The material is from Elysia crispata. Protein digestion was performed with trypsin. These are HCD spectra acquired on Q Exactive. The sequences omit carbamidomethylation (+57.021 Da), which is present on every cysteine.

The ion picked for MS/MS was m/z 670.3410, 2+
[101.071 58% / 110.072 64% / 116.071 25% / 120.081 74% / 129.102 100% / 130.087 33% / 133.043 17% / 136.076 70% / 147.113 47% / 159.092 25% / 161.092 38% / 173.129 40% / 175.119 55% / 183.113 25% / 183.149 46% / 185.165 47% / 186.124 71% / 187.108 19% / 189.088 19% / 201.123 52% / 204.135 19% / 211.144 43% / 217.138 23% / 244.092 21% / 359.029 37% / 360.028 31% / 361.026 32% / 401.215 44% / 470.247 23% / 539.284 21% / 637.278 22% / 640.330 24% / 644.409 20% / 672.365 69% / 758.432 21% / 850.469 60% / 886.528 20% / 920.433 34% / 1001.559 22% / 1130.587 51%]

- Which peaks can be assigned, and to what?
  147.113 y1 +K | 204.135 y2 +G | 539.284 y5 +TSF | 640.330 y6 +T | 850.469 y8 +PL | 201.123 b2 +LS | 129.102 y1-H2O | 130.087 y1-NH3 | 186.124 y2-H2O | 187.108 y2-NH3 | 183.113 b2-H2O | 173.129 a2 | 120.081 F immonium

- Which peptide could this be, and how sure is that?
  LSSSDPLTTSFGK, probability 0.99

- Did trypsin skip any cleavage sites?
  No, none.